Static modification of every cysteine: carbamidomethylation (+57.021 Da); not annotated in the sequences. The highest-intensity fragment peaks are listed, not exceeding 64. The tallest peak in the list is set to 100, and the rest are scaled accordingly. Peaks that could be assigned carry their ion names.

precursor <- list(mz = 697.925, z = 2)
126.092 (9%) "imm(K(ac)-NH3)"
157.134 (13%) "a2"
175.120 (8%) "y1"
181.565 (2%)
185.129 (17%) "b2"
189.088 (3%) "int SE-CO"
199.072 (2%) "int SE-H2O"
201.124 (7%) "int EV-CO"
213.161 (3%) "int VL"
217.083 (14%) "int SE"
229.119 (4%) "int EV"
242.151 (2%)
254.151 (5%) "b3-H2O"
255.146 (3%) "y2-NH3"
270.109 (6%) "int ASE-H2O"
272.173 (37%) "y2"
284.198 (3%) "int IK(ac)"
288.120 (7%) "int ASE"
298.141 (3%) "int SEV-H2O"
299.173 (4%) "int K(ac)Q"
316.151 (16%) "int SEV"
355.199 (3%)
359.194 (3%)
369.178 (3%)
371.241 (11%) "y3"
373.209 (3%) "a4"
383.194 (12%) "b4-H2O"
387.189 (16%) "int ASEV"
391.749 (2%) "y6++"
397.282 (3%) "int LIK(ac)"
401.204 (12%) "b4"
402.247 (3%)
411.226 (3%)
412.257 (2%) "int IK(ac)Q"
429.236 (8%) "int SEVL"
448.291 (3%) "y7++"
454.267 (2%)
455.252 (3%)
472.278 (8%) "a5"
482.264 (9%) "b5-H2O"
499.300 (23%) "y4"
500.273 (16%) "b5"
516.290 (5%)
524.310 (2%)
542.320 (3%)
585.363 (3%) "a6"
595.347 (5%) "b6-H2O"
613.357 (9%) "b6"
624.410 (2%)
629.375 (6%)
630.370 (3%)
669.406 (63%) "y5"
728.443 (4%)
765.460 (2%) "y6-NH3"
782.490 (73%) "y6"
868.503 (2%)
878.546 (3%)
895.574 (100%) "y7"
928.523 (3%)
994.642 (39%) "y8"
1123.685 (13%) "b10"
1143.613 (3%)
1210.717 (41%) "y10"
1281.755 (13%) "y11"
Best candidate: IASEVLIK(ac)QVPR [0.99]
Elemental formula: C63H111N17O18 | Monoisotopic mass: 1393.8293 Da | Matched intensity: 92% | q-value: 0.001 | Measured neutral mass: 1393.835 Da | Specificity: one end was not made by the enzyme

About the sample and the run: This sample is of Saccharomyces cerevisiae origin. Experimental condition: material: cells; medium: medium lacking leucine and uracil. The enzyme used for digestion was trypsin. Setup: Orbitrap Eclipse, HCD.